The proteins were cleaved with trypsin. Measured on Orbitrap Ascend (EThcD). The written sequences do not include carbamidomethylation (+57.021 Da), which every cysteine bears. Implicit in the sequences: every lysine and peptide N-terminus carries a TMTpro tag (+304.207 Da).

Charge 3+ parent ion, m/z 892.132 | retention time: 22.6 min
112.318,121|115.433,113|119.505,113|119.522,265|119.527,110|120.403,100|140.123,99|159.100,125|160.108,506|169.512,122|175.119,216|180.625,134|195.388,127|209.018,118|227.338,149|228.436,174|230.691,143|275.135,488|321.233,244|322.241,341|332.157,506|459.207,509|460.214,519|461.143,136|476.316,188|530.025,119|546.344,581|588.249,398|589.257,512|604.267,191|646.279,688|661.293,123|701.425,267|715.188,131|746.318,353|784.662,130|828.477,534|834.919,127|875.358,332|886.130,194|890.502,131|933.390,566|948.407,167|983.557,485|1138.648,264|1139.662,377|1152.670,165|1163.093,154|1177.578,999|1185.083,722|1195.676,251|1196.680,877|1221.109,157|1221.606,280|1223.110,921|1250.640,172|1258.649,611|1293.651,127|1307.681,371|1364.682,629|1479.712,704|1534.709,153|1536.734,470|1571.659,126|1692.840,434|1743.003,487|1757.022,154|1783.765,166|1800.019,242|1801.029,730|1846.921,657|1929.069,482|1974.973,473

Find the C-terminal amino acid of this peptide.
Arginine (R).

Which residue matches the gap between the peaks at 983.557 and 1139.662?
That is a gap of 156.105, so it matches arginine (R) (residue mass 156.101).

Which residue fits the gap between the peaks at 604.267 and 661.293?
The residue mass of glycine (G) is 57.021, which matches the gap of 57.026.

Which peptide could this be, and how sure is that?
GPAGPQGPRGDKGETGEQGDR (prob. 0.99)

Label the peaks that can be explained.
[(159.100, "z_1"), (175.119, "y_1"), (275.135, "z_2+H"), (332.157, "z_3+H"), (459.207, "z_4"), (460.214, "z_4+H"), (476.316, "c_2"), (546.344, "c_3-H"), (588.249, "z_5"), (589.257, "z_5+H"), (604.267, "y_5"), (646.279, "z_6+H"), (661.293, "y_6"), (701.425, "c_5"), (746.318, "z_7"), (828.477, "c_6-H"), (875.358, "z_8"), (886.130, "p-H2O+++"), (933.390, "z_9+H"), (948.407, "y_9"), (983.557, "c_8"), (1138.648, "c_9-H"), (1139.662, "c_9"), (1195.676, "c_10-H"), (1196.680, "c_10"), (1250.640, "b_20++"), (1364.682, "z_10"), (1479.712, "z_11"), (1536.734, "z_12"), (1692.840, "z_13"), (1743.003, "c_12-H"), (1800.019, "c_13-H"), (1801.029, "c_13"), (1846.921, "z_15"), (1929.069, "c_14-H"), (1974.973, "z_16")]

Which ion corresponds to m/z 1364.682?
m/z 1364.682 is z_10: the last 10 residues (KGETGEQGDR), charge 1+.